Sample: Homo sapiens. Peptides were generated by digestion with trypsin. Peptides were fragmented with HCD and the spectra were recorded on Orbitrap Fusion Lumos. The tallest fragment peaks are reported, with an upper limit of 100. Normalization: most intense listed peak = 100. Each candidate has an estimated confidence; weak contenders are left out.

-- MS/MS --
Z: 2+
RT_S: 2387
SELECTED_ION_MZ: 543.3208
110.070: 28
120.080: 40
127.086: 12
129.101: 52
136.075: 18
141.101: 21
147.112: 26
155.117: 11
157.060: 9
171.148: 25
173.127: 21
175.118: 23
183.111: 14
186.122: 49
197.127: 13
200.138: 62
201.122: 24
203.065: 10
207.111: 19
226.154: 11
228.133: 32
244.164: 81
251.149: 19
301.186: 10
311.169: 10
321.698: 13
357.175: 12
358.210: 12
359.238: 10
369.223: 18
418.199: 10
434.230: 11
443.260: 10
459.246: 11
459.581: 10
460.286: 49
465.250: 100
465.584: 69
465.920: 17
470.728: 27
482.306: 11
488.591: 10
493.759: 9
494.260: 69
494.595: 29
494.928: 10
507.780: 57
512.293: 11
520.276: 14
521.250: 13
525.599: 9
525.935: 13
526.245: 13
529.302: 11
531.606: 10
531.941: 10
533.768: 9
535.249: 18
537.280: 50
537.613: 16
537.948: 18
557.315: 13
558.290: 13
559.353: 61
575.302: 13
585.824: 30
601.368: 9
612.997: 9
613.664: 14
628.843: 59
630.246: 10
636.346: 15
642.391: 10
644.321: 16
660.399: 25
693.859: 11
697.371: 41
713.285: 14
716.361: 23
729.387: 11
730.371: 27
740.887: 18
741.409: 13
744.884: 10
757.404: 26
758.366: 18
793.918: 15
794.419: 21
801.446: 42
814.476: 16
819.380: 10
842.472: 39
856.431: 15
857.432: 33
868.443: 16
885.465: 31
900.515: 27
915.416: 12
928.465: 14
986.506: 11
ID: K[+57.0215]VEAPFIPK
Posterior probability: 25%
Also possible: [+57.0215]-KVEAPFIPK (confidence 15%)
The fragments leave the site open.
Peak identities (top candidate): 120.080: imm(F) | 129.101: y_1-H2O | 147.112: y_1 | 226.154: y_2-H2O | 244.164: y_2 | 301.186: y_5++ | 601.368: y_5 | 729.387: b_6 | 801.446: y_7 | 814.476: a_7 | 842.472: b_7 | 900.515: y_8